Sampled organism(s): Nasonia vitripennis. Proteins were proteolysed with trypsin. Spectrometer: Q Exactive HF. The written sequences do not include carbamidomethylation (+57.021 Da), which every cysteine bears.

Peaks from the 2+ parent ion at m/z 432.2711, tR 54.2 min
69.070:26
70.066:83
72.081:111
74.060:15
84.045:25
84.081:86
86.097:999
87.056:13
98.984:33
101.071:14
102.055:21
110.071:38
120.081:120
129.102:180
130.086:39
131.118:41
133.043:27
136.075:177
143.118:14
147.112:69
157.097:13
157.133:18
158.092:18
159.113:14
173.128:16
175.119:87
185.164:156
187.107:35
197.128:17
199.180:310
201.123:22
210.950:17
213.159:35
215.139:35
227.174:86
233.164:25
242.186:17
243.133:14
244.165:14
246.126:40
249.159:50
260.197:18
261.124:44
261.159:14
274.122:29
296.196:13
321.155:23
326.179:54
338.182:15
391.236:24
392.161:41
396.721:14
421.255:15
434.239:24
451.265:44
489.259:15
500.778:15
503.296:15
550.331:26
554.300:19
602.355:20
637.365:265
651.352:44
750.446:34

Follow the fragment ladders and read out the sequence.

The precursor ion at m/z 432.2711 carries charge 2+, so its neutral mass is 862.528 Da.

Start at 19.018 (water plus a proton) and follow the y series from the C-terminus:
y1 175.119: +156.101 = R
y2 338.182: +163.063 = Y
y3 451.265: +113.083 = L/I
y4 550.331: +99.066 = V
y5 637.365: +87.034 = S
y6 750.446: +113.081 = L/I
Last y ion to whole peptide (MH+): 113.09 = L/I

The matching peptide is ILSVLYR; 862.528 Da is its calculated mass. The steps do not tell L from I, so the letters chosen there are not shown by the ladders.

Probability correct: 99%
Interpreted peaks:
72.081,immonium V
86.097,immonium L/I
136.075,immonium Y
158.092,y1-NH3
159.113,internal SV-CO
173.128,internal LS-CO
175.119,y1
185.164,internal VL-CO
187.107,internal SV
199.180,a2
201.123,internal LS
213.159,internal VL
227.174,b2
296.196,b3-H2O
321.155,y2-NH3
338.182,y2
434.239,y3-NH3
451.265,y3
550.331,y4
637.365,y5
750.446,y6